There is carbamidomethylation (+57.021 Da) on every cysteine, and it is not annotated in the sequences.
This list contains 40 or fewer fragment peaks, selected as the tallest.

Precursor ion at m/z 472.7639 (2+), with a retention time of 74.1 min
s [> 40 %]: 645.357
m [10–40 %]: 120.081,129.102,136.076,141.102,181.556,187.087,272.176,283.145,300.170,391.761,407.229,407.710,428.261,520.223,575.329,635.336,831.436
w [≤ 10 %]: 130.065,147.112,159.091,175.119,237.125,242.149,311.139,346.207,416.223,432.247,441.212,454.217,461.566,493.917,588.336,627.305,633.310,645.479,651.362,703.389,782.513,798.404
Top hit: LWGLEAQK
Match confidence: secure
Next best: -
Molecular formula: C44H69N11O12; Theoretical neutral mass: 943.5127 Da; Matched intensity: 46%; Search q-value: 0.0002; Source protein: SUMO-activating enzyme subunit 1 (Sae1, Q9R1T2); Protein positions: 29-36; Organism: Mus musculus; Neutral mass: 943.513 Da
Assignments:
y1 +K	147.112
y3 +AQ	346.207
y5 +LE	588.336
y6 +G	645.357
y7 +W	831.436
y7^2+	416.223
b2 +LW	300.170
b7	798.404
y1-H2O	129.102
y7-NH3^2+	407.710
a2	272.176
imm(W)	159.091

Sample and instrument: Material from Mus musculus was analysed. Conditions of this sample: strain: immortalized bone-marrow-derived macrophages (iBMDM); material: cells; genotype: wild type; treatment: Pam3CSK4 priming then transfected Kdo2-lipid A (double stimulation); time: 6 h priming then 24 h transfection. Enzymatic digestion was performed using trypsin. Instrument: LTQ Orbitrap Elite (fragmentation by HCD).